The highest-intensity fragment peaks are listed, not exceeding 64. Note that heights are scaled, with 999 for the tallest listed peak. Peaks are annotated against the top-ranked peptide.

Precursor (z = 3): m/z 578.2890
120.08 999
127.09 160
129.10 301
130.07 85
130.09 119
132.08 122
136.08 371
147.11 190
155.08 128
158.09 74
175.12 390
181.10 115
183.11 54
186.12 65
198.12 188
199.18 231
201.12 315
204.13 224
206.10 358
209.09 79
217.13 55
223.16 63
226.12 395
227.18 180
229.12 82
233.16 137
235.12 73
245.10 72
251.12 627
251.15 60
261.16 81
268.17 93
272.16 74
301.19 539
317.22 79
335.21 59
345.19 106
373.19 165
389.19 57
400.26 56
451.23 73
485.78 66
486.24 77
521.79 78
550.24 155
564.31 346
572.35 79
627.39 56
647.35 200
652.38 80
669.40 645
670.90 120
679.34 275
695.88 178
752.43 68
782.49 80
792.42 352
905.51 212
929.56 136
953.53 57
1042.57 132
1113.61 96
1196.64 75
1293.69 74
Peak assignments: 120.08 [imm. F], 158.09 [y1-NH3], 175.12 [y1], 226.12 [y3++], 251.12 [a2], 451.23 [y3], 521.79 [y8++], 550.24 [PPM[Oxidation]AH internal], 564.31 [y4], 679.34 [y5], 792.42 [y6], 905.51 [y7], 1042.57 [y8], 1113.61 [y9], 1196.64 [y10-CH4SO], 1293.69 [y11-CH4SO]
What it could be:
1. MFPPM[Oxidation]AHILDLFER (leaning, 70%)
2. M[Oxidation]FPPMAHILDLFER (doubtful, 25%)
The peaks do not settle the modification site.
Protein match: Metallo-beta-lactamase family protein (TDE_1078, Q73NS4) | Taxon: Treponema denticola | Neutral mass: 1731.845 Da

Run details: Species of origin: Treponema denticola ATCC 35405. Sample conditions: strain: ATCC 35405. Digestion of the proteins employed trypsin. Acquisition instrument: Q Exactive.